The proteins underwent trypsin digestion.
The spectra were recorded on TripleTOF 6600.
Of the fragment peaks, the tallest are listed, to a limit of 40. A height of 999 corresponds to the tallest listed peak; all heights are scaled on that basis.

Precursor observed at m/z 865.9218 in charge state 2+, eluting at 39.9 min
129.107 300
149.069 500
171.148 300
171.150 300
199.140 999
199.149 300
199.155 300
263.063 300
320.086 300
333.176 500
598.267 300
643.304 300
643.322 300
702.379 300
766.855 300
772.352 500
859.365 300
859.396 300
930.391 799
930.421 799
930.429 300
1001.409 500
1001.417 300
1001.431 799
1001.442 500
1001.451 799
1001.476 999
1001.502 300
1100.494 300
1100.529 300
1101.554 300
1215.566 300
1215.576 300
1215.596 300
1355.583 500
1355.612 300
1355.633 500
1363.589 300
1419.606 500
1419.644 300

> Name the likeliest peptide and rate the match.
VVIGM[Oxidation]DVAASEFYGEK
Estimated confidence: near certain

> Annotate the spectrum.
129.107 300 ?
149.069 500 ?
171.148 300 ?
171.150 300 a2
199.140 999 b2
199.149 300 ?
199.155 300 ?
263.063 300 ?
320.086 300 int(GM[Oxidation]D)
333.176 500 y3
598.267 300 ?
643.304 300 y5
643.322 300 ?
702.379 300 ?
766.855 300 y14++
772.352 500 y6
859.365 300 ?
859.396 300 y7
930.391 799 ?
930.421 799 y8
930.429 300 ?
1001.409 500 ?
1001.417 300 ?
1001.431 799 ?
1001.442 500 ?
1001.451 799 y9
1001.476 999 ?
1001.502 300 ?
1100.494 300 ?
1100.529 300 y10
1101.554 300 ?
1215.566 300 y11
1215.576 300 ?
1215.596 300 ?
1355.583 500 ?
1355.612 300 y13-CH4SO
1355.633 500 ?
1363.589 300 ?
1419.606 500 y13
1419.644 300 ?

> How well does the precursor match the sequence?
theoretical_mz=865.9189; error=+3.3 ppm.

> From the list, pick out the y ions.
y3, y5, y6, y7, y8, y9, y10, y11, y13 and y14.